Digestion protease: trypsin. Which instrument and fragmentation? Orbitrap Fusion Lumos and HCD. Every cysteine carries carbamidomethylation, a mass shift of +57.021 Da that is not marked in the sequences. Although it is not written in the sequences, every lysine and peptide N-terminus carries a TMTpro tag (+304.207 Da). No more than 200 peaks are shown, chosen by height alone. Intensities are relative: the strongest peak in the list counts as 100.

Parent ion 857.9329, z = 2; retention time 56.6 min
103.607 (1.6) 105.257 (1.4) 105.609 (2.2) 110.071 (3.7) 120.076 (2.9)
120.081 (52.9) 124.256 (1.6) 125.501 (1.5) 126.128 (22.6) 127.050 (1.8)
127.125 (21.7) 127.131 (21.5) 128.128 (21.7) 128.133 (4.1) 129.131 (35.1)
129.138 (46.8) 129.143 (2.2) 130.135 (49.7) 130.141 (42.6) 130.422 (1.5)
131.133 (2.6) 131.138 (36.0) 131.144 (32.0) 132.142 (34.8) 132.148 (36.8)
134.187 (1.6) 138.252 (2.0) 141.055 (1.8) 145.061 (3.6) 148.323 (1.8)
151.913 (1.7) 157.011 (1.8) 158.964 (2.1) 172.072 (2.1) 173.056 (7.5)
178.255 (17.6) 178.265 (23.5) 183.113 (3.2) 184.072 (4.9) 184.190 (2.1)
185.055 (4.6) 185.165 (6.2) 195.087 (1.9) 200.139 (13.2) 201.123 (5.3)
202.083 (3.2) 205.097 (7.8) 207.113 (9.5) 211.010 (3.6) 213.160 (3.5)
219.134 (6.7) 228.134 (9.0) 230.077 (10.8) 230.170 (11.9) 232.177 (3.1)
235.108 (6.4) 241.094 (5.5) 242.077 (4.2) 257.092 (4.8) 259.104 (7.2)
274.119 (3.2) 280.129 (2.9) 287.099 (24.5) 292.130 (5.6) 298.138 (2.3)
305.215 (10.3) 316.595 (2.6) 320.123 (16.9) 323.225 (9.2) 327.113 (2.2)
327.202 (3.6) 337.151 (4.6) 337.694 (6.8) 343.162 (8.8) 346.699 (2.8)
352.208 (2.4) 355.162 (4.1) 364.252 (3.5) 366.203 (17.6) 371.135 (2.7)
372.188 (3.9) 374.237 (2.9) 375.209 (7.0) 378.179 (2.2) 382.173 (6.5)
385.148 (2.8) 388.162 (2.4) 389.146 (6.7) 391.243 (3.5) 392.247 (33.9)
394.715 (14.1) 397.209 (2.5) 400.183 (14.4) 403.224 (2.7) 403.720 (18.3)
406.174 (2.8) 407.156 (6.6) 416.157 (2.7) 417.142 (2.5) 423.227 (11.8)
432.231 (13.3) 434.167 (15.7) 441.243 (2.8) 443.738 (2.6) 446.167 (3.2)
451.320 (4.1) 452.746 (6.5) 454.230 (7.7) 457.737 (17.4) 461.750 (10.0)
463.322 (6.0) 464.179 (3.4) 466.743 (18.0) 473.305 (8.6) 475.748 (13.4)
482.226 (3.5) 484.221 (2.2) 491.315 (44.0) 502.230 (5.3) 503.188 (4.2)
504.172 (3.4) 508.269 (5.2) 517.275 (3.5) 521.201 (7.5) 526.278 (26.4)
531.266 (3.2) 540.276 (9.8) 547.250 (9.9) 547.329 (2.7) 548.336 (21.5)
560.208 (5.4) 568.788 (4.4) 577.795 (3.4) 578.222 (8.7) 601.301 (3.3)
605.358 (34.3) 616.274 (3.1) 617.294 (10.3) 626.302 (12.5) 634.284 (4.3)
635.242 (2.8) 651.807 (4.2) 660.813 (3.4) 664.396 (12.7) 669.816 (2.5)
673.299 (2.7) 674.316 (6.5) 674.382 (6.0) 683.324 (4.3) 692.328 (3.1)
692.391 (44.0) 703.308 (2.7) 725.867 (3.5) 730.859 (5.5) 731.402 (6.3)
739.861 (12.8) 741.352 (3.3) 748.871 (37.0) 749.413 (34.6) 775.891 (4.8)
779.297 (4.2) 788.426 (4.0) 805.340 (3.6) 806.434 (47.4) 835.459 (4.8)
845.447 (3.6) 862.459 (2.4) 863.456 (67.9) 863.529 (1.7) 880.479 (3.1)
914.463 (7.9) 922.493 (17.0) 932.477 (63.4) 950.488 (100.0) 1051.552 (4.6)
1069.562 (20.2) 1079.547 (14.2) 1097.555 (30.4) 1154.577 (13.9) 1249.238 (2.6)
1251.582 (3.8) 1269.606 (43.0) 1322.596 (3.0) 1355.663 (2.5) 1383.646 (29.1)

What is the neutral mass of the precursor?
1713.851 Da, i.e. (m/z − 1.00728) × 2.

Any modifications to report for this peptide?
Nope.

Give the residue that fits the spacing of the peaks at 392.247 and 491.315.
Here the gap is 99.068, a match for valine (V) with its residue mass of 99.068.

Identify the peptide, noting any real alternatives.
1) SVGGSGGGSFGDNLVT	0.99

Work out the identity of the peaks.
m/z 120.081: Imm-F
m/z 126.128: reporter
m/z 127.050: int. GS-H2O
m/z 127.125: reporter
m/z 127.131: reporter
m/z 128.128: reporter
m/z 128.133: reporter
m/z 129.131: reporter
m/z 129.138: reporter
m/z 129.143: reporter
m/z 130.135: reporter
m/z 130.141: reporter
m/z 131.133: reporter
m/z 131.138: reporter
m/z 131.144: reporter
m/z 132.142: reporter
m/z 132.148: reporter
m/z 145.061: int. GS
m/z 172.072: int. GGG
m/z 173.056: int. GD
m/z 184.072: int. GGS-H2O
m/z 185.165: int. LV-CO
m/z 200.139: int. NL-CO
m/z 201.123: y2-H2O
m/z 202.083: int. GGS
m/z 205.097: int. FG
m/z 207.113: int. SF-CO
m/z 213.160: int. LV
m/z 219.134: y2
m/z 228.134: int. NL
m/z 230.077: int. DN
m/z 235.108: int. SF
m/z 259.104: int. GGSG
m/z 274.119: int. GSF-H2O
m/z 287.099: int. GDN
m/z 292.130: int. GSF
m/z 305.215: intact tag
m/z 320.123: int. FGD
m/z 327.202: int. NLV
m/z 343.162: int. DNL
m/z 364.252: a1
m/z 392.247: b1
m/z 400.183: int. GDNL
m/z 407.156: int. SFGD
m/z 434.167: int. FGDN
m/z 463.322: a2
m/z 473.305: b2-H2O
m/z 491.315: b2
m/z 548.336: b3
m/z 605.358: b4
m/z 664.396: a5
m/z 674.382: b5-H2O
m/z 692.391: b5
m/z 731.402: b6-H2O
m/z 749.413: b6
m/z 788.426: b7-H2O
m/z 806.434: b7
m/z 835.459: a8
m/z 845.447: b8-H2O
m/z 863.456: b8
m/z 922.493: a9
m/z 932.477: b9-H2O
m/z 950.488: b9
m/z 1069.562: a10
m/z 1079.547: b10-H2O
m/z 1097.555: b10
m/z 1154.577: b11
m/z 1269.606: b12
m/z 1383.646: b13